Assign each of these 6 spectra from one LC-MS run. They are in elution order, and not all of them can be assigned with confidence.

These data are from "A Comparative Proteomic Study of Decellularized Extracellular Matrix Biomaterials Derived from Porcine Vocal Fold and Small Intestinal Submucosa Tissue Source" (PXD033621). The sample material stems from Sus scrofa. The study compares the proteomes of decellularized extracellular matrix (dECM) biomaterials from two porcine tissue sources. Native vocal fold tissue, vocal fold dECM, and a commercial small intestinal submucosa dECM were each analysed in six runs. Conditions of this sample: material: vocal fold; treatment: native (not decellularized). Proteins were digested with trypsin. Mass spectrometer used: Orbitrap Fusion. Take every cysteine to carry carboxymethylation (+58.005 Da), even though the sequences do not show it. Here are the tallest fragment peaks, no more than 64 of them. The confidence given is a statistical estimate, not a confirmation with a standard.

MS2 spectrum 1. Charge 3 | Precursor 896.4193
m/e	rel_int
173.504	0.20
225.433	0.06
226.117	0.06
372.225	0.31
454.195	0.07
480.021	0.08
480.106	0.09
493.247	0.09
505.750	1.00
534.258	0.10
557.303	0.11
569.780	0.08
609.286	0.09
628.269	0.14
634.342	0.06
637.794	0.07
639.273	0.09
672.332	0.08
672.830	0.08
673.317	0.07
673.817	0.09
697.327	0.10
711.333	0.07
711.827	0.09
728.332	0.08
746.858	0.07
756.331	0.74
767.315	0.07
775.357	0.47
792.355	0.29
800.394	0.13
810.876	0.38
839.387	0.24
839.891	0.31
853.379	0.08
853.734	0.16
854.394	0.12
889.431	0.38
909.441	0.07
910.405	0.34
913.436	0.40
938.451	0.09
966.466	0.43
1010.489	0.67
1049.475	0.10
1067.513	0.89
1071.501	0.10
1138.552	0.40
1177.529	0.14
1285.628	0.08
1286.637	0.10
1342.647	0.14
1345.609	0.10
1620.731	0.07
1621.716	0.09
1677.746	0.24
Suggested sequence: GAP[Oxidation]GDRGEPGPP[Oxidation]GPAGFAGPP[Oxidation]GADGQPGAK
Reliability: likely, 70%
Also possible: another sequence or form [unlikely, 30%]
Identified fragments: 372.225 -> y(4) | 557.303 -> y(6) | 672.332 -> y(7) | 800.394 -> y(9) | 913.436 -> y(10) | 1010.489 -> y(11) | 505.750 -> y(11)^2 | 1067.513 -> y(12) | 534.258 -> y(12)^2 | 1138.552 -> y(13) | 569.780 -> y(13)^2 | 1285.628 -> y(14) | 1342.647 -> y(15) | 889.431 -> y(20)^2 | 966.466 -> y(22)^2 | 853.734 -> y(28)^3 | 756.331 -> b(8) | 853.379 -> b(9) | 910.405 -> b(10) | 1177.529 -> b(13) | 637.794 -> b(14)^2 | 1345.609 -> b(15) | 673.317 -> b(15)^2 | 775.357 -> b(17)^2 | 1620.731 -> b(18) | 810.876 -> b(18)^2 | 1677.746 -> b(19) | 839.387 -> b(19)^2 | 746.858 -> y(17)-18^2 | 909.441 -> y(21)-17^2 | 609.286 -> b(7)-18 | 728.332 -> a(8) | 226.117 -> internal QP | 454.195 -> internal PP[Oxidation]GAD | 628.269 -> internal P[Oxidation]GDRGE | 673.817 -> b(15)^2+i | 839.891 -> b(19)^2+i | 1286.637 -> y(14)+i

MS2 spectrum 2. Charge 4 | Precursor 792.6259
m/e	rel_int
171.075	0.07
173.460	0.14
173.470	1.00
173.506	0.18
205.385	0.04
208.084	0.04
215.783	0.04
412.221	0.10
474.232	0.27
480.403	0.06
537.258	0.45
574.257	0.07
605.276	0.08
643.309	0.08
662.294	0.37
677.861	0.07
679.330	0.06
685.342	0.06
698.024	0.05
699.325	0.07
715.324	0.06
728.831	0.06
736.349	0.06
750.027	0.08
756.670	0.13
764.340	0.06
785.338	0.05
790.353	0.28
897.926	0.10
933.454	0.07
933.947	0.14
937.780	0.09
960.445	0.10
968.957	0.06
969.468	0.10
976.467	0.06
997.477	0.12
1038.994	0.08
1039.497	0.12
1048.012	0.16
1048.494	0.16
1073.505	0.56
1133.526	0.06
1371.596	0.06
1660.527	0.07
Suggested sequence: GGAGPP[Oxidation]GPEGGKGPAGPP[Oxidation]GPP[Oxidation]GAAGTP[Oxidation]GLQGMP[Oxidation]GER
Reliability: unlikely, 30%
Also possible: another sequence or form [likely, 70%]
Identified fragments: 474.232 -> y(4) | 605.276 -> y(5) | 662.294 -> y(6) | 790.353 -> y(7) | 960.445 -> y(9) | 1073.505 -> y(10) | 537.258 -> y(10)^2 | 679.330 -> b(17)^2 | 897.926 -> b(22)^2 | 933.454 -> b(23)^2 | 968.957 -> b(24)^2 | 997.477 -> b(25)^2 | 1048.012 -> b(26)^2 | 1038.994 -> b(26)-18^2 | 1039.497 -> b(26)-17^2 | 171.075 -> internal P[Oxidation]G | 412.221 -> internal P[Oxidation]GLQ | 933.947 -> b(23)^2+i

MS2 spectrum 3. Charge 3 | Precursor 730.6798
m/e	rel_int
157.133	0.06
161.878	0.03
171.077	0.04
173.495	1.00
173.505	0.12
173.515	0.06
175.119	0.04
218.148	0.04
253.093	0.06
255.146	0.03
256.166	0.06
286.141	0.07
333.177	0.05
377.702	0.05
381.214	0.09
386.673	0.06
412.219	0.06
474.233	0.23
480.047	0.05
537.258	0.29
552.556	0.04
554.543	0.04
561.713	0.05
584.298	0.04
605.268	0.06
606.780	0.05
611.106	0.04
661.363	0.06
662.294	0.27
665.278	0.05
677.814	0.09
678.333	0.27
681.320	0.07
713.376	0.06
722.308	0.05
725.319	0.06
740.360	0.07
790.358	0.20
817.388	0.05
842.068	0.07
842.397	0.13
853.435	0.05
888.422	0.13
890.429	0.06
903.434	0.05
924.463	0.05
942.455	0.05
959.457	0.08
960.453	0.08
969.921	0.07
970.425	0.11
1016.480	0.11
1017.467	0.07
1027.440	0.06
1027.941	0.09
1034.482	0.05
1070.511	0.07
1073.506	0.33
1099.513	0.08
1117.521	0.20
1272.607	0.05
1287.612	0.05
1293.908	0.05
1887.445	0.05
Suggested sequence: GPAGPP[Oxidation]GPP[Oxidation]GAAGTP[Oxidation]GLQGMP[Oxidation]GER
Reliability: unlikely, 35%
Also possible: GP[Oxidation]AGPP[Oxidation]GPPGAAGTP[Oxidation]GLQGMP[Oxidation]GER [unlikely, 15%]; GP[Oxidation]AGPPGPP[Oxidation]GAAGTP[Oxidation]GLQGMP[Oxidation]GER [unlikely, 15%]; another sequence or form [unlikely, 35%]
The site of the modification is ambiguous.
Identified fragments (first sequence): 175.119 -> y(1) | 474.233 -> y(4) | 605.268 -> y(5) | 662.294 -> y(6) | 790.358 -> y(7) | 903.434 -> y(8) | 960.453 -> y(9) | 1073.506 -> y(10) | 537.258 -> y(10)^2 | 817.388 -> b(10) | 888.422 -> b(11) | 959.457 -> b(12) | 1016.480 -> b(13) | 1117.521 -> b(14) | 1287.612 -> b(16) | 386.673 -> y(7)-18^2 | 942.455 -> y(9)-18 | 678.333 -> y(14)-18^2 | 1099.513 -> b(14)-18 | 171.077 -> internal P[Oxidation]G | 412.219 -> internal P[Oxidation]GLQ

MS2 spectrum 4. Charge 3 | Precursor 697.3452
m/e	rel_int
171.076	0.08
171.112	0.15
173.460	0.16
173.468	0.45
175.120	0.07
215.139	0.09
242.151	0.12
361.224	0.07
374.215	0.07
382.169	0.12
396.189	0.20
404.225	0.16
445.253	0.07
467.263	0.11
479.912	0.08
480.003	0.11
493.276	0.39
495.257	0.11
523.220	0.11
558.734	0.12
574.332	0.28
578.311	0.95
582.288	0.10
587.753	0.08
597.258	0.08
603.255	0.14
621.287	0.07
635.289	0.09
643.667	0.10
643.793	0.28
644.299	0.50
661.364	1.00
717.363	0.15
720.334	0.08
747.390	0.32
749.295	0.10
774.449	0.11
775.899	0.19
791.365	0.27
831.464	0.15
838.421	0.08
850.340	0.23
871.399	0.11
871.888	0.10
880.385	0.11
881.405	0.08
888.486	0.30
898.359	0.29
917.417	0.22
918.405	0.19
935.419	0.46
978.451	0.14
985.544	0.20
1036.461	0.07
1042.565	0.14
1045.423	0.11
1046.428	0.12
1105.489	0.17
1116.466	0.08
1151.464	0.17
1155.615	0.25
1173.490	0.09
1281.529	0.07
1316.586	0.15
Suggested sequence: GSP[Oxidation]GPQGPP[Oxidation]GAP[Oxidation]GPGGISGITGAR
Reliability: likely, 65%
Also possible: another sequence or form [unlikely, 35%]
Identified fragments: 175.120 -> y(1) | 404.225 -> y(4) | 574.332 -> y(6) | 661.364 -> y(7) | 774.449 -> y(8) | 831.464 -> y(9) | 888.486 -> y(10) | 985.544 -> y(11) | 493.276 -> y(11)^2 | 1042.565 -> y(12) | 1155.615 -> y(13) | 578.311 -> y(13)^2 | 747.390 -> y(17)^2 | 775.899 -> y(18)^2 | 597.258 -> b(7) | 935.419 -> b(11) | 1105.489 -> b(13) | 1316.586 -> b(16) | 523.220 -> b(6)-17 | 917.417 -> b(11)-18 | 918.405 -> b(11)-17 | 171.076 -> internal P[Oxidation]G | 171.112 -> internal GI | 215.139 -> internal IT | 396.189 -> internal P[Oxidation]GPQ | 495.257 -> internal P[Oxidation]GPGGI

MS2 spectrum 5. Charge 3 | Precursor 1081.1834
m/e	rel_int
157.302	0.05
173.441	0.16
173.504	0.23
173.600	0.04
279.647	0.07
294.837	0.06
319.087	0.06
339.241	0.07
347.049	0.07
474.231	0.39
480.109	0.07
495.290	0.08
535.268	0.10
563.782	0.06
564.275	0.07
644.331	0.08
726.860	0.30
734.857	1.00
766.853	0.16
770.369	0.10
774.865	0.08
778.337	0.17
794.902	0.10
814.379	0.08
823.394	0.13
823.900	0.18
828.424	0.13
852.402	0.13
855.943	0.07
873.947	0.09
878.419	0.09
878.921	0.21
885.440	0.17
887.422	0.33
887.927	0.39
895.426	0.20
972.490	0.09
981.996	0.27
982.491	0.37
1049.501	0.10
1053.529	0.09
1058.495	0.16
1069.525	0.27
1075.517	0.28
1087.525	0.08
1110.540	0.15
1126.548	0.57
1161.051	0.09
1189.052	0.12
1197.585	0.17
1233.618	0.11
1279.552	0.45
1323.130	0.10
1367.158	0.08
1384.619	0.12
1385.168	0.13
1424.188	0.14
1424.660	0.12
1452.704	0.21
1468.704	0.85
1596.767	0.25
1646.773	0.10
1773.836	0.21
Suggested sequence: GPSGPP[Oxidation]GP[Oxidation]DGNKGEPGVLGAP[Oxidation]GTAGPSGPSGLP[Oxidation]GER
Reliability: unlikely, 25%
Also possible: another sequence or form [likely, 75%]
Identified fragments: 474.231 -> y(4) | 644.331 -> y(6) | 828.424 -> y(8) | 885.440 -> y(9) | 1069.525 -> y(11) | 535.268 -> y(11)^2 | 1126.548 -> y(12) | 563.782 -> y(12)^2 | 1197.585 -> y(13) | 1468.704 -> y(16) | 734.857 -> y(16)^2 | 770.369 -> y(17)^2 | 1596.767 -> y(18) | 981.996 -> y(22)^2 | 1367.158 -> y(30)^2 | 1279.552 -> b(14) | 766.853 -> b(17)^2 | 823.394 -> b(18)^2 | 1773.836 -> b(20) | 887.422 -> b(20)^2 | 1058.495 -> b(24)^2 | 814.379 -> b(18)-18^2 | 878.419 -> b(20)-18^2 | 878.921 -> b(20)-17^2 | 1049.501 -> b(24)-18^2 | 1075.517 -> precursor-17^3 | 495.290 -> internal PGVLGA | 823.900 -> b(18)^2+i | 887.927 -> b(20)^2+i | 982.491 -> y(22)^2+i

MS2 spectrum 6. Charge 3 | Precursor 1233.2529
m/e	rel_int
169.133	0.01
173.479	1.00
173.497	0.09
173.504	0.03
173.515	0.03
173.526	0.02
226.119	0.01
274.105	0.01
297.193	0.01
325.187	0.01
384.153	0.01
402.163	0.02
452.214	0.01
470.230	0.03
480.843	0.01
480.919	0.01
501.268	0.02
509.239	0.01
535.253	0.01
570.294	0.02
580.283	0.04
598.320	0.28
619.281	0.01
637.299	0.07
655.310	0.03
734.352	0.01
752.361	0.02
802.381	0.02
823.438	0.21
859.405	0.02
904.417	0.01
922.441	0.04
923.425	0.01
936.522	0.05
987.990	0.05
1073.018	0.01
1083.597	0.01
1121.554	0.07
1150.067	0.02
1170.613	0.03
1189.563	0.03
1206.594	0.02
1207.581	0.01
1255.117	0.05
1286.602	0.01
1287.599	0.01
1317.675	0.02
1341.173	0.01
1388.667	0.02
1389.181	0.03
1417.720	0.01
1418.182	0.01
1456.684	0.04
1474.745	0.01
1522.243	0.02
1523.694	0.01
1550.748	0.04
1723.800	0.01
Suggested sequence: TGDAGPVGPP[Oxidation]GPP[Oxidation]GPP[Oxidation]GPP[Oxidation]GPPSGGFDFSFLPQPPQEK
Reliability: likely, 70%
Also possible: another sequence or form [unlikely, 30%]
Identified fragments: 501.268 -> y(4) | 598.320 -> y(5) | 823.438 -> y(7) | 936.522 -> y(8) | 1083.597 -> y(9) | 1170.613 -> y(10) | 1317.675 -> y(11) | 987.990 -> y(18)^2 | 1073.018 -> y(20)^2 | 1121.554 -> y(21)^2 | 1150.067 -> y(22)^2 | 1206.594 -> y(23)^2 | 1255.117 -> y(24)^2 | 1388.667 -> y(27)^2 | 1522.243 -> y(30)^2 | 1550.748 -> y(31)^2 | 274.105 -> b(3) | 402.163 -> b(5) | 655.310 -> b(8) | 752.361 -> b(9) | 922.441 -> b(11) | 1189.563 -> b(14) | 1286.602 -> b(15) | 1456.684 -> b(17) | 1723.800 -> b(20) | 384.153 -> b(5)-18 | 580.283 -> b(7)-18 | 637.299 -> b(8)-18 | 734.352 -> b(9)-18 | 904.417 -> b(11)-18 | 226.119 -> internal PQ | 325.187 -> internal AGPV | 452.214 -> internal PPQE | 509.239 -> internal P[Oxidation]GPPSG | 535.253 -> internal PP[Oxidation]GPP[Oxidation]G | 1287.599 -> b(15)+i